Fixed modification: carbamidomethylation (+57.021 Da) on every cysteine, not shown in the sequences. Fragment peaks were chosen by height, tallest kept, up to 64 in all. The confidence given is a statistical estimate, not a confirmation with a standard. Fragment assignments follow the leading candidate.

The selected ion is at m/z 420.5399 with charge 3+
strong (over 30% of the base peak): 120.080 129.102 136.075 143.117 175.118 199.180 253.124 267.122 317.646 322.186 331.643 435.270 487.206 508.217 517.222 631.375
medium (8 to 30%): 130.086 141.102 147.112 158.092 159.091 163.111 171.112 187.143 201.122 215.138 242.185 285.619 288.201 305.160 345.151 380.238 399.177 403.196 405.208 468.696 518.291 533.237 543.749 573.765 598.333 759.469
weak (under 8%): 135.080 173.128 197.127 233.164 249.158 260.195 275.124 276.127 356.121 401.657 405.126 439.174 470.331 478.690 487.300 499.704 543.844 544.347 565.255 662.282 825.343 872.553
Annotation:
175.118  y(1) +R
533.237  y(4) +END
267.122  y(4)^2+
662.282  y(5) +E
331.643  y(5)^2+
517.222  y(8)^2+ +ELE
345.151  y(8)^3+
573.765  y(9)^2+ +L
598.333  b(5)
158.092  y(1)-17
508.217  y(8)-18^2+
565.255  y(9)-17^2+
199.180  a(2)
Peptide: ILELEEENDR
Chance of being right: 0.50
Alternatives: other (0.50)

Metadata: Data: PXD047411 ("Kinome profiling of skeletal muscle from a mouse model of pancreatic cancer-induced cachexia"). The sample was prepared from Mus musculus. The sample: strain: C57BL/6J; material: quadriceps muscle; extract: multiplexed kinase inhibitor bead enrichment. Proteins were proteolysed with trypsin. Peptides were fragmented with HCD and the spectra were recorded on Q Exactive HF.